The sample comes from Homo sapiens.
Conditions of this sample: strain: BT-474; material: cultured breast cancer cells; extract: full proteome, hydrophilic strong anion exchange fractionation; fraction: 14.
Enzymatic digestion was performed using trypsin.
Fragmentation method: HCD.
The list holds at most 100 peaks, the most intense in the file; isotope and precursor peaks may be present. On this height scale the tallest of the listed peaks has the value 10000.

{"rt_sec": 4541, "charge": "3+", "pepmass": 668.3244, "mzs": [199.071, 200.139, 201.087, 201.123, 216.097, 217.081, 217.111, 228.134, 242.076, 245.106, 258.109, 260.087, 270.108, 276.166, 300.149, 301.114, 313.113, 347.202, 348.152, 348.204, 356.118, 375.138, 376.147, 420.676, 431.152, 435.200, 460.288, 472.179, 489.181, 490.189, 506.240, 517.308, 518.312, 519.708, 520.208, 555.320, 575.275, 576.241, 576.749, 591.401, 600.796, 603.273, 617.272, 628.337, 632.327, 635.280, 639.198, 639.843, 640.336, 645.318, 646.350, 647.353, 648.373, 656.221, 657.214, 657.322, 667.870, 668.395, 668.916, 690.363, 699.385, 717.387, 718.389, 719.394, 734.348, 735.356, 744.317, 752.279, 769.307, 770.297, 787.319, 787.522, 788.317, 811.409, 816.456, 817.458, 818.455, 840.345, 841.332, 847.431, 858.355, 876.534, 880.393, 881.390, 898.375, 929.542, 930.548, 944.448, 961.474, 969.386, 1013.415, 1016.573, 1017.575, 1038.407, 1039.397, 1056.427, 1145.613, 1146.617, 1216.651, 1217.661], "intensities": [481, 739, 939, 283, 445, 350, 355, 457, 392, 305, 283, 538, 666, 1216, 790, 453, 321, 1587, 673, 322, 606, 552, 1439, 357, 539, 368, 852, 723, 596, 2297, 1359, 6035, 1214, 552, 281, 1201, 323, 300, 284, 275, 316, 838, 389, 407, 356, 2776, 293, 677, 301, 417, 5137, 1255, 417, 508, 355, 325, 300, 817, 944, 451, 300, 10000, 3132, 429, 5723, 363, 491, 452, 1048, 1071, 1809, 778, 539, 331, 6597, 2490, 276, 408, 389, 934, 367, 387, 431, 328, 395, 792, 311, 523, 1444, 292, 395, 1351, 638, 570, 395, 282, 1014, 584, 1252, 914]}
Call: [Carbamyl]-DTNGENIAESLVAEGLATR
Match confidence: secure
Other possibilities: n/a
Formula: C81H135N25O34
Error: -4.5 ppm
Intensity explained: 62%
Bonds covered: 13 of 18
Taxon: Homo sapiens
Measured neutral mass: 2001.951 Da
Order taken from the database: D1-T2, N3-G4, E5-I7, T18-R19
Peak identities: y2 (276.166); y3 (347.202); y4 (460.288); y5 (517.308); y6 (646.350); y7 (717.387); y8 (816.456); y9 (929.542); y10 (1016.573); y11 (1145.613); y12 (1216.651); b2 (260.087); b4 (431.152); b7 (787.319); b8 (858.355); y6-H2O (628.337); b2-H2O (242.076); b3-H2O (356.118); b6-H2O (656.221); b6-NH3 (657.214); b7-H2O (769.307); b7-NH3 (770.297); b8-H2O (840.345); b8-NH3 (841.332); b9-H2O (969.386); b10-H2O (1056.427); int. ES-H2O (199.071); int. NI-CO (200.139); int. AE (201.087); int. SL (201.123); int. TN (216.097); int. ES (217.081); int. NI (228.134); int. AEG (258.109); int. NGE (301.114); y3 iso1 (348.204); y5 iso1 (518.312); y6 iso1 (647.353); y7 iso1 (718.389); y7 iso2 (719.394); b7 iso1 (788.317); y8 iso1 (817.458); y8 iso2 (818.455); y9 iso1 (930.548); y10 iso1 (1017.575); y11 iso1 (1146.617); y12 iso1 (1217.661)